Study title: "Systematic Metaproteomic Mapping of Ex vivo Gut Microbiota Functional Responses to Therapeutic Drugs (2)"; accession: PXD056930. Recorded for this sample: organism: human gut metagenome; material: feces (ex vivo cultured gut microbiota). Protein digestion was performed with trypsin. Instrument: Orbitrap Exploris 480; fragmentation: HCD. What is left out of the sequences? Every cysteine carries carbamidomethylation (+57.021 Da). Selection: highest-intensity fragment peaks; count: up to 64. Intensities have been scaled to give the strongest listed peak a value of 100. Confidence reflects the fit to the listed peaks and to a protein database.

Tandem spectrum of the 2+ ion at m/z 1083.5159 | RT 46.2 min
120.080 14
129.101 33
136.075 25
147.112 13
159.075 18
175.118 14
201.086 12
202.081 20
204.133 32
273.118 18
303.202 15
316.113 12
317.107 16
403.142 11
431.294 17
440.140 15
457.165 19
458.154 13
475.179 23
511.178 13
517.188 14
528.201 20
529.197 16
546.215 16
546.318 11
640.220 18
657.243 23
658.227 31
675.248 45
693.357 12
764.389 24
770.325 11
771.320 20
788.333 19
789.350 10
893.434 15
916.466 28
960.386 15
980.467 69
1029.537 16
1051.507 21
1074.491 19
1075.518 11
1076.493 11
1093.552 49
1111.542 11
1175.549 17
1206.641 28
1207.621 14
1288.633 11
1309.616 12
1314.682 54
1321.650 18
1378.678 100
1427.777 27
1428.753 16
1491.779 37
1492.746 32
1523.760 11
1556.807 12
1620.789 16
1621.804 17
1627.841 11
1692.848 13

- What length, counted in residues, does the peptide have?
  A total of 21 residues.

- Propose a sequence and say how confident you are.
  1. SANSDAEIGDIISEAM[Oxidation]DKVGK, probability 99%

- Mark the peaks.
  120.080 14 ?
129.101 33 y1-H2O
136.075 25 ?
147.112 13 y1
159.075 18 b2
175.118 14 ?
201.086 12 internal AE
202.081 20 internal NS
204.133 32 y2
273.118 18 b3
303.202 15 y3
316.113 12 internal DAE
317.107 16 internal NSD
403.142 11 internal SDAE
431.294 17 y4
440.140 15 ?
457.165 19 b5-H2O
458.154 13 b5-NH3
475.179 23 b5
511.178 13 ?
517.188 14 ?
528.201 20 b6-H2O
529.197 16 b6-NH3
546.215 16 b6
546.318 11 y5
640.220 18 ?
657.243 23 b7-H2O
658.227 31 b7-NH3
675.248 45 b7
693.357 12 y6
764.389 24 y7
770.325 11 b8-H2O
771.320 20 b8-NH3
788.333 19 b8
789.350 10 ?
893.434 15 y8
916.466 28 y9-CH4SO
960.386 15 b10
980.467 69 y9
1029.537 16 ?
1051.507 21 p-CH4SO++
1074.491 19 p-H2O++
1075.518 11 ?
1076.493 11 ?
1093.552 49 y10
1111.542 11 ?
1175.549 17 ?
1206.641 28 y11
1207.621 14 ?
1288.633 11 ?
1309.616 12 ?
1314.682 54 y13-CH4SO
1321.650 18 y12
1378.678 100 y13
1427.777 27 ?
1428.753 16 ?
1491.779 37 y14
1492.746 32 ?
1523.760 11 ?
1556.807 12 y15-CH4SO
1620.789 16 y15
1621.804 17 y15 isotope
1627.841 11 y16-CH4SO
1692.848 13 ?

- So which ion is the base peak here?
  The ion observed at m/z 1378.678 is y13. It represents the last 13 residues (GDIISEAMDKVGK), charge 1+.

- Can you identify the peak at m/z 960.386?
  The peak at m/z 960.386 is b10: the first 10 residues (SANSDAEIGD), charge 1+.